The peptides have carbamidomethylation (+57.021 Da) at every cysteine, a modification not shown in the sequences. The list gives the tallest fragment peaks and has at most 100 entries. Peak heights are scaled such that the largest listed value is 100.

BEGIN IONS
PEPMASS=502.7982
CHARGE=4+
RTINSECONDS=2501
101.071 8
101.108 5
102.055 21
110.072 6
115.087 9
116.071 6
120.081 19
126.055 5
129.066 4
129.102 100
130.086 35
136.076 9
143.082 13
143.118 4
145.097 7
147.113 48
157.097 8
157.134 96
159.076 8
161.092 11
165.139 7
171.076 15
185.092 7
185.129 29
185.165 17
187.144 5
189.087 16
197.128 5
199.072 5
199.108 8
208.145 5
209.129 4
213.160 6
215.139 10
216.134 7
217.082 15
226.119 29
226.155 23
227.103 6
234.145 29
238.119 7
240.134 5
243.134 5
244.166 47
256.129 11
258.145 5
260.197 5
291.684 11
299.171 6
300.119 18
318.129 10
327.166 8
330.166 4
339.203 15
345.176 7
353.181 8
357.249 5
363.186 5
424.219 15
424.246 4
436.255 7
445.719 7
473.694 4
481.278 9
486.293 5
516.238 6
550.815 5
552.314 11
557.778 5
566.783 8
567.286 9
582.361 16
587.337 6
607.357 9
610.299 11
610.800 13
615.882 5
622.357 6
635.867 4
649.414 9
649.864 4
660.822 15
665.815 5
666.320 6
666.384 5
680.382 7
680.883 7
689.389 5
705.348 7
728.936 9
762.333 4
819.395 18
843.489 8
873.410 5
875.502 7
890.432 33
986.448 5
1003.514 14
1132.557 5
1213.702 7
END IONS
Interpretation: KPPSAAPEGPRKPLPQIPK, probability 99%
Monoisotopic mass: 2007.1629 Da
Error: +0.4 ppm
Explained intensity: 38%
Backbone bonds with an ion: 9 of 18
Organism: Mus musculus
Order not shown by the fragments: K1-P2, S4-A5, P7-E8, G9-L14, P15-Q16
Annotation:
imm(Q)	101.071
a1	101.108
imm(E)	102.055
y1-H2O	129.102
y1-NH3	130.086
y1	147.113
b2-H2O	208.145
b2-NH3	209.129
b2	226.155
int(PSA-H2O)	238.119
int(AAP)	240.134
y2	244.166
int(PSA)	256.129
y5++	291.684
int(PSAA)	327.166
int(LPQ)	339.203
int(PPSA)	353.181
y3	357.249
int(PPSAA)	424.219
int(PLPQ)	436.255
b5	481.278
y13+++	486.293
b6	552.314
y5	582.361
y11++	615.882
y13++	728.936
y16++	843.489

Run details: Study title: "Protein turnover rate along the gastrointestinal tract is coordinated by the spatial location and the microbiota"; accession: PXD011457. The sample comes from Mus musculus. Sample details: fraction: SAX fraction pH 11. For digestion, trypsin was used. Precursor fragmentation: HCD.